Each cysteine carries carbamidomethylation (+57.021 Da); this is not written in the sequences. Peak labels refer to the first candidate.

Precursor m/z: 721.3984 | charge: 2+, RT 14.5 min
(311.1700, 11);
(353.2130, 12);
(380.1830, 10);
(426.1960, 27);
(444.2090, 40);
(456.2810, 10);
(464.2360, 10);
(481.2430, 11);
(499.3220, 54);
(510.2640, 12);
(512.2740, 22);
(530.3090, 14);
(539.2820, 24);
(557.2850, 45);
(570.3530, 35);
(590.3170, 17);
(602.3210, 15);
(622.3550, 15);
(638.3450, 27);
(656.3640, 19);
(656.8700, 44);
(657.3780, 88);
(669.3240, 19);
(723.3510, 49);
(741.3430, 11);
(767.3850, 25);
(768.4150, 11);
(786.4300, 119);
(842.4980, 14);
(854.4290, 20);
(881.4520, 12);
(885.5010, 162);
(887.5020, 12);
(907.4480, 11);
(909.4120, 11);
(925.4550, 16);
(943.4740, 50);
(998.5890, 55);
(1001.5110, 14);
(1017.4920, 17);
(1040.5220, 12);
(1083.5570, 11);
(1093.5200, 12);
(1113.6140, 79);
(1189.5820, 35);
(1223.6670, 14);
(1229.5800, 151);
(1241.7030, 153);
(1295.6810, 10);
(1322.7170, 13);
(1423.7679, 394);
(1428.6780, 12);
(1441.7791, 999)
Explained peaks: 311.1700 -> b3-H2O, 426.1960 -> b4-H2O, 444.2090 -> b4, 456.2810 -> internal KDLV, 499.3220 -> y5, 539.2820 -> b5-H2O, 557.2850 -> b5, 570.3530 -> y6, 638.3450 -> b6-H2O, 656.3640 -> b6, 656.8700 -> y13^2+, 767.3850 -> b7-H2O, 768.4150 -> y8-H2O, 786.4300 -> y8, 854.4290 -> b8-H2O, 885.5010 -> y9, 925.4550 -> b9-H2O, 943.4740 -> b9, 998.5890 -> y10, 1040.5220 -> b10, 1113.6140 -> y11, 1241.7030 -> y12, 1295.6810 -> b13, 1441.7791 -> prec
Match: EAKDLVESAPAALK 0.99
Mods: none; Elemental formula: C63H108N16O22; Precursor mass error: -0.1 ppm; Bonds covered: 10 of 13; Measured neutral mass: 1440.782 Da; Residues whose order the peaks leave open: E7-S8, A11-L13

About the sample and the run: Protease for the digest: trypsin. Instrument = timsTOF Pro.